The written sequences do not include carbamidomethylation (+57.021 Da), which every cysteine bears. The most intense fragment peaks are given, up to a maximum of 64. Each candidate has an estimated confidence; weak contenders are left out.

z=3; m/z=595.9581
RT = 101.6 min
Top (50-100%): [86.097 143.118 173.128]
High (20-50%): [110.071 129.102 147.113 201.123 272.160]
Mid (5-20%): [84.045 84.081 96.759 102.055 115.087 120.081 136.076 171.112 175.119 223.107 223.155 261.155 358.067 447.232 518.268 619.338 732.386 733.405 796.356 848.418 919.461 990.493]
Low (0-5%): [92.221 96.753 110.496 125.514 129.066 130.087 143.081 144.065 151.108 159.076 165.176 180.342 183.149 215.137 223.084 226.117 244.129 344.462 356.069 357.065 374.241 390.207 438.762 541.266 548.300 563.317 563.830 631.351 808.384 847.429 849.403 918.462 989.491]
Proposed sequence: GLDASHSQIEEASSINK
Assignment confidence: good
Modifications: none | Calculated monoisotopic mass: 1784.8541 Da | Share of listed intensity explained: 49% | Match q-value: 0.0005 | Residues the ladder does not order: G1-L2, D3-Q8, I9-E11
Fragment annotation:
- y1, 147.113
- y2, 261.155
- y3, 374.241
- y5, 548.300
- y6, 619.338
- y9, 990.493
- y15++, 808.384
- b2, 171.112
- b8, 796.356
- y1-H2O, 129.102
- y1-NH3, 130.087
- y2-NH3, 244.129
- a2, 143.118
- imm(E-H2O), 84.045
- imm(K-NH3), 84.081
- imm(L/I), 86.097
- imm(E), 102.055
- imm(H), 110.071
Likely co-fragmented peptide: SLAADTIASNAR [z=2] - y1 175.119, b2 201.123, b3 272.160, y4 447.232, y5 518.268, y6 631.351, y8 847.429, y9 918.462, y10 989.491

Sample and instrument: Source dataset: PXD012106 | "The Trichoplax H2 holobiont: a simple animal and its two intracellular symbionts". Sample species: Trichoplax sp. H2. Sample conditions: material: whole animals. Digestion protease: trypsin. The instrument in this experiment was Q Exactive; ions were fragmented by HCD.